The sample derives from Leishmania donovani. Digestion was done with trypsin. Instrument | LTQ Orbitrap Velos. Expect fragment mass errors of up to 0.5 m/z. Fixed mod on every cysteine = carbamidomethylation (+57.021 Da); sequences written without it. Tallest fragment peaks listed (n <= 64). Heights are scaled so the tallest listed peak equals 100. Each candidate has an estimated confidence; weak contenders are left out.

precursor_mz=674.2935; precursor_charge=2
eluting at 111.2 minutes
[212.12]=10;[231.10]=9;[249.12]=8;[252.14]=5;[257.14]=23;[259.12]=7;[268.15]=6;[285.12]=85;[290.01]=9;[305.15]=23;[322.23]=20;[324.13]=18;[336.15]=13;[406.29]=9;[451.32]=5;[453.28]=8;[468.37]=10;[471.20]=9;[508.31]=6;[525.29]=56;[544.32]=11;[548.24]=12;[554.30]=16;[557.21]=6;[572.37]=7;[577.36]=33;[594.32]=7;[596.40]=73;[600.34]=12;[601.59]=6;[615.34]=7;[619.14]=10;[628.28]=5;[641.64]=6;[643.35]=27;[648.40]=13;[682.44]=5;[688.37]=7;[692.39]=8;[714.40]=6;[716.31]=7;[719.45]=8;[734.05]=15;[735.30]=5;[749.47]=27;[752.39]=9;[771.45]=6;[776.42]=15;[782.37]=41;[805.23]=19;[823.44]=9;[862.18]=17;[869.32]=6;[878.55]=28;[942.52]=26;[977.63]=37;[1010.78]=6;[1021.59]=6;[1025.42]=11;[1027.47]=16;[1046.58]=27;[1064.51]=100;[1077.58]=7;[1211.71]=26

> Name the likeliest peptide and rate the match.
1) EFECWAGYTGK, 99%

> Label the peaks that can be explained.
249.12 -> a_2; 259.12 -> b_2-H2O; 305.15 -> y_3; 406.29 -> b_3; 451.32 -> y_4-NH3; 468.37 -> y_4; 508.31 -> y_5-NH3; 525.29 -> y_5; 548.24 -> b_4-H2O; 596.40 -> y_6; 735.30 -> b_5-NH3; 752.39 -> b_5; 782.37 -> y_7; 805.23 -> b_6-H2O; 823.44 -> b_6; 942.52 -> y_8; 1025.42 -> b_8-H2O

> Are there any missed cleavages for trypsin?
No missed sites.

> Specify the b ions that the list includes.
b3, b5 and b6.

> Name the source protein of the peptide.
Hypothetical_protein_conserved (CGC20_8490, A0A3S5H6A4), residues 93 to 103.

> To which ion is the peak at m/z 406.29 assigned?
At m/z 406.29: b_3, corresponding to the first 3 residues (EFE), charge 1+.